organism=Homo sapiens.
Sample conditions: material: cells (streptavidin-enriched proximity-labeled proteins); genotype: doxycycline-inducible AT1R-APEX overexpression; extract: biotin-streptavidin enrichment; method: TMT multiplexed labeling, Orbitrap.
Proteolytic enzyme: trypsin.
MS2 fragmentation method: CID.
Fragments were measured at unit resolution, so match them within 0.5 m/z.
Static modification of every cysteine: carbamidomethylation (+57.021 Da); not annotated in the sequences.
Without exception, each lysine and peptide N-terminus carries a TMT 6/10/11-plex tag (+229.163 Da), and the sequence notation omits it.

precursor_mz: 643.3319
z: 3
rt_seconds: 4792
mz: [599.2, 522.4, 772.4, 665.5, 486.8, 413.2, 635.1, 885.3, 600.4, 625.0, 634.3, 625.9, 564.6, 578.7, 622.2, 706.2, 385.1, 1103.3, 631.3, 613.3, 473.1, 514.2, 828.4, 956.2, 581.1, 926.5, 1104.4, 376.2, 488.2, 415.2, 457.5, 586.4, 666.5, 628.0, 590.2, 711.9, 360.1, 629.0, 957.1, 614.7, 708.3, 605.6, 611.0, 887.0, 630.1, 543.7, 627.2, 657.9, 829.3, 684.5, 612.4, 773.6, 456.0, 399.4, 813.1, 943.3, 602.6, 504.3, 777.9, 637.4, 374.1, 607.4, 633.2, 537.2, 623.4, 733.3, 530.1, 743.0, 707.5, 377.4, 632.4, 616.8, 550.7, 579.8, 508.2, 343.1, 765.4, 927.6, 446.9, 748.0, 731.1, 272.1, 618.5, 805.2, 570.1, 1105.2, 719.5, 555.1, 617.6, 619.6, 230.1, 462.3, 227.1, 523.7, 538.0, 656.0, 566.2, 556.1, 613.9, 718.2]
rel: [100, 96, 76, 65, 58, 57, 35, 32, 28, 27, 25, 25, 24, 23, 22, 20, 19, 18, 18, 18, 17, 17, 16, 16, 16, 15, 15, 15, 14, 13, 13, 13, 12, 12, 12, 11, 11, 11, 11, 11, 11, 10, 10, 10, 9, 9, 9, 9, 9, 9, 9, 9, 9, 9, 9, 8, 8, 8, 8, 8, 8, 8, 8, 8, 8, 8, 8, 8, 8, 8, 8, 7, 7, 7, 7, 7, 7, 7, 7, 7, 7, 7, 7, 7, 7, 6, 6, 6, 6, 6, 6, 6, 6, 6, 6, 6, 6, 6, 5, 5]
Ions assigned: y2 272.1, y3 385.1, y4 514.2, y7 885.3, y10++ 616.8, y11++ 665.5, b2 462.3, b3 599.2, b5++ 413.2, b6++ 486.8, b7++ 522.4, b8++ 578.7, b10++ 708.3, b9-H2O++ 634.3, b11++ or y6 772.4, p-H2O+++ 637.4
Peptide call: MTHPEFAIEEELPR
Conf.: very high, 99%
Lower-ranked matches: none in contention
Modified residues: only the fixed ones; Formula: C83[13C]4H135N20[15N]O26S; Theoretical neutral mass: 1926.9712 Da; Mass error: +1.4 ppm; Intensity explained: 40%; Cleavages seen: 10 of 13; Protein match: Plasma membrane calcium-transporting ATPase 4 (ATP2B4, P23634); Position in protein: 1167-1180; Measured neutral mass: 1926.974 Da; Termini: one end was not made by the enzyme